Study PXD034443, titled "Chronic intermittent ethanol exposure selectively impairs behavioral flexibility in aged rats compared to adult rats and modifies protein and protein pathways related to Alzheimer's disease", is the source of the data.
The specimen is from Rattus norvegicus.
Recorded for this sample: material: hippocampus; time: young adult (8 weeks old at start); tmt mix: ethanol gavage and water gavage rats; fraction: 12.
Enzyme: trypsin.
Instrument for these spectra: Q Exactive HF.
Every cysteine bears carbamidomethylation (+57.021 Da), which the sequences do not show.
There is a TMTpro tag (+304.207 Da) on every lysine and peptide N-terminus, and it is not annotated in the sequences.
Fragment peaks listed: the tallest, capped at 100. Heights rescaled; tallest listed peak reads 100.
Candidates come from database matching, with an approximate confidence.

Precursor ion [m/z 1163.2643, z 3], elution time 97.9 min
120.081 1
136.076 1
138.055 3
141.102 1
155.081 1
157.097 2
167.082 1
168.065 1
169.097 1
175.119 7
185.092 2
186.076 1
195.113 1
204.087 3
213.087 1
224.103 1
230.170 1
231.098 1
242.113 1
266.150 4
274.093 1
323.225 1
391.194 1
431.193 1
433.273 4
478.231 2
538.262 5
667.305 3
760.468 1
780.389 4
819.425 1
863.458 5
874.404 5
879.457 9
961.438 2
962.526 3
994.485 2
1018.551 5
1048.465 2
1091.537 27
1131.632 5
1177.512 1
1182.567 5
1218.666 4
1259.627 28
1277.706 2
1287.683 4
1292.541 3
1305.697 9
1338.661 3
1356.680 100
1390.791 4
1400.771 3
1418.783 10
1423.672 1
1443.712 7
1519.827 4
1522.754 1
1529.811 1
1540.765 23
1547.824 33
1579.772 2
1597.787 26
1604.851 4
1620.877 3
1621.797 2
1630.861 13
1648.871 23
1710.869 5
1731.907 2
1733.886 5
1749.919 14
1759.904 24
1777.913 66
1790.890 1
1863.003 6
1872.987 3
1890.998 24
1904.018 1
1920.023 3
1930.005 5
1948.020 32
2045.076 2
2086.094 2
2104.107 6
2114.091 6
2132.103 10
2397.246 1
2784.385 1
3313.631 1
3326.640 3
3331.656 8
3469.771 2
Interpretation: GRLEEELSSLETELGPSPPAPDVLEFTDR - near certain, 99%
Theoretical neutral mass: 3486.7691 Da; Precursor error: +0.6 ppm; Backbone bonds with an ion: 22 of 28; Residues the ladder does not order: G1-E4, P19-A20, T27-D28
Assigned peaks: y12 at 1356.680, b13 at 1777.913, b11 at 1547.824, b15 at 1948.020, y11 at 1259.627, y9 at 1091.537, y15 at 1597.787, b14 at 1890.998, b13-H2O at 1759.904, y14 at 1540.765, b12 at 1648.871, a13 at 1749.919, b12-H2O at 1630.861, b10 at 1418.783, b17 at 2132.103, b9 at 1305.697, y7 at 879.457, y1 at 175.119, y13 at 1443.712, b17-H2O at 2114.091, a14 at 1863.003, a17 at 2104.107, y16 at 1710.869, b6 at 1018.551, b7 at 1131.632, y4 at 538.262, b15-H2O at 1930.005, b9-H2O at 1287.683, y6 at 780.389, b8 at 1218.666, a11 at 1519.827, a10 at 1390.791, int(PPA) at 266.150, y12-H2O at 1338.661, b10-H2O at 1400.771, y5 at 667.305, a12 at 1620.877, a15 at 1920.023, b14-H2O at 1872.987, int(PPAPD) at 478.231, int(PS-CO) at 157.097, int(PS) at 185.092, y15-H2O at 1579.772, y8 at 994.485, b16 at 2045.076, a9 at 1277.706, int(PD) at 213.087, int(GP) at 155.081, int(PS-H2O) at 167.082, y3 at 391.194, y14-H2O at 1522.754, int(PA) at 169.097, int(ET) at 231.098, int(GPS) at 242.113, int(PP) at 195.113, int(GPS-H2O) at 224.103, b20 at 2397.246, b11-H2O at 1529.811, b4 at 760.468, imm. F at 120.081, int(PA-CO) at 141.102